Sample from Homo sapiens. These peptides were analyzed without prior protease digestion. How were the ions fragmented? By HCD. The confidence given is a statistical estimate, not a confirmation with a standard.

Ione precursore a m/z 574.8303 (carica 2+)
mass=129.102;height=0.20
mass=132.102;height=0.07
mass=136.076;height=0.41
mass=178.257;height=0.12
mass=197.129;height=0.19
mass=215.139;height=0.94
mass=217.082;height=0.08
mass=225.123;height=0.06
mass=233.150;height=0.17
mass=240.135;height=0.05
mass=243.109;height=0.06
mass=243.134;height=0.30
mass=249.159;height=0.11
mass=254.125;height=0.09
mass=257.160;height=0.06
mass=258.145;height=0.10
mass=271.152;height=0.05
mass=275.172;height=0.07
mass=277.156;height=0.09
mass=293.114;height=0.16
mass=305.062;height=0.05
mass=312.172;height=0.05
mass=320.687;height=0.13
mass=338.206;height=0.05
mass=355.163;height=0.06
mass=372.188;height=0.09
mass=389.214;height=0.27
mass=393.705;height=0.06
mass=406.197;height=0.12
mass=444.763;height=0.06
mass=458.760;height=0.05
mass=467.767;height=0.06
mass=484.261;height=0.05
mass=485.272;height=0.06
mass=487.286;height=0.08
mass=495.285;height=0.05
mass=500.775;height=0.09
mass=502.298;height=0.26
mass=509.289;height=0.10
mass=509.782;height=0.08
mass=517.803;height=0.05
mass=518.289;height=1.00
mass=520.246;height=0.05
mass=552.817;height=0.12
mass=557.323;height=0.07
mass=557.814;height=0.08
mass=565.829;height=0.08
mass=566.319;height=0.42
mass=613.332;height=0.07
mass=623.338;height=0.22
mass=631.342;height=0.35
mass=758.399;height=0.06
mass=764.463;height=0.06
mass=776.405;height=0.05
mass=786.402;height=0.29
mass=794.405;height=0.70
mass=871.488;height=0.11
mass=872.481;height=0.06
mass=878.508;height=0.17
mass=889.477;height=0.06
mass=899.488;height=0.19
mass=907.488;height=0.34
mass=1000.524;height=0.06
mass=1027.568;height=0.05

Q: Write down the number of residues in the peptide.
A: Residues: 9.

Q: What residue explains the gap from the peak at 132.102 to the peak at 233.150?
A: Observed difference: 101.048. Matching residue: threonine (T). Residue mass: 101.048.

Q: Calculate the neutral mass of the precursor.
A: Neutral mass: 1147.646 Da; formula: (m/z − 1.00728) × 2.

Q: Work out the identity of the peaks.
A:
ion	m/z
y_1 +L	132.10
y_2 +T	233.15
y_4 +YL	509.29
y_6 +VR	764.46
y_7 +N	878.51
y_8^2 +R	517.80
b_2 +NR	271.15
b_4 +NV	484.26
b_5^2 +R	320.69
b_7^2 +YL	458.76
y_2-H2O	215.14
b_2-NH3	254.13
b_5-NH3	623.34
b_5-NH3^2	312.17
b_6-NH3	786.40
b_6-NH3^2	393.71
b_7-NH3	899.49
b_8-NH3	1000.52
b_8-NH3^2	500.78
prec-H2O^2	565.83
prec-NH3^2	566.32
immonium Y	136.08

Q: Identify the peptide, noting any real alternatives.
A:
#1 NRNVRYLTL (prob. 99%)

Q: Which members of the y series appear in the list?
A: y1, y2, y4, y6, y7 and y8.